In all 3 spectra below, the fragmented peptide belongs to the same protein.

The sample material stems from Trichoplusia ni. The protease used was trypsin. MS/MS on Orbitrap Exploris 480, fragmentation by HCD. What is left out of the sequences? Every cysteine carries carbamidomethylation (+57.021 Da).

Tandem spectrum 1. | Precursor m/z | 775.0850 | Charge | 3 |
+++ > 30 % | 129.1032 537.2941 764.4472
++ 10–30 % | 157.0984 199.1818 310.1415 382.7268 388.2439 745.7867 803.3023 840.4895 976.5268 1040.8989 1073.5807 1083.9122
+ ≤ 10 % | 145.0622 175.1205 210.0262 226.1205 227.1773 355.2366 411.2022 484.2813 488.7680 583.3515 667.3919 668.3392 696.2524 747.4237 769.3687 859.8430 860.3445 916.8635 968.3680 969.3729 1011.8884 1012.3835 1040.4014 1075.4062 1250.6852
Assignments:
  175.1205 y1 +R
  667.3919 y6
  764.4472 y7 +P
  382.7268 y7²⁺
  976.5268 y9 +PD
  488.7680 y9²⁺
  1073.5807 y10 +P
  537.2941 y10²⁺
  227.1773 b2 +LL
  355.2366 b3 +Q
  484.2813 b4 +E
  583.3515 b5 +V
  840.4895 b7 +KE
  1250.6852 b11
  747.4237 y7-NH3
  199.1818 a2
  226.1205 internal PQ
  310.1415 internal PPD
  411.2022 internal PQAN
Best match: LLQEVKEPQANPPDPPANPLR (prob. 0.99)

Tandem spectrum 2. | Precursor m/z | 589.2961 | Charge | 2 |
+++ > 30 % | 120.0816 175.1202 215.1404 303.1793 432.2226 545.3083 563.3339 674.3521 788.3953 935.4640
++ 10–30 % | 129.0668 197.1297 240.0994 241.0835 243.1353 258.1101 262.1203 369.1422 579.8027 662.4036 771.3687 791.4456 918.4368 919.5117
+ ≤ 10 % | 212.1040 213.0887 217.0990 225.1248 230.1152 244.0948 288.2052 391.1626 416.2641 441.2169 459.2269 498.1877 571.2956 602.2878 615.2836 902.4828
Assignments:
  175.1202 y1 +R
  303.1793 y2 +Q
  432.2226 y3 +E
  545.3083 y4 +I
  674.3521 y5 +E
  788.3953 y6 +N
  935.4640 y7 +F
  243.1353 b2 +EI
  771.3687 y6-NH3
  918.4368 y7-NH3
  459.2269 y7-H2O²⁺
  225.1248 b2-H2O
  615.2836 b5-H2O
  215.1404 a2
  230.1152 internal EQ-CO
  240.0994 internal EQ-H2O
  244.0948 internal NE
  258.1101 internal EQ
  262.1203 internal FN
  391.1626 internal FNE
  120.0816 Imm-F
Best match: EIFNEIEQR (prob. 0.99)

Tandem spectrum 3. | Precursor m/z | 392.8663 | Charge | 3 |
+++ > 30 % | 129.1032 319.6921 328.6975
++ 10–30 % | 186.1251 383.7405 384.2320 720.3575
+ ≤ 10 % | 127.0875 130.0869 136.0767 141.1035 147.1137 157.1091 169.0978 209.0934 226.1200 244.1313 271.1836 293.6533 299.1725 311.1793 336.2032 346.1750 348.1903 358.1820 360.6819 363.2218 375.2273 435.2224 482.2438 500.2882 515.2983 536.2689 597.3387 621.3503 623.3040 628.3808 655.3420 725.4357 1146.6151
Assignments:
  147.1137 y1 +K
  348.1903 y3 +SN
  435.2224 y4 +S
  536.2689 y5 +T
  623.3040 y6 +S
  720.3575 y7 +P
  360.6819 y7²⁺
  482.2438 y9²⁺ +DK
  129.1032 y1-H2O
  130.0869 y1-NH3
  244.1313 y2-NH3
  186.1251 a2
Best match: NVDKPSTSSNK (prob. 0.99)

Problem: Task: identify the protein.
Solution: Uncharacterized protein LOC113494676 isoform X1 (LOC113494676, A0A7E5VKP1).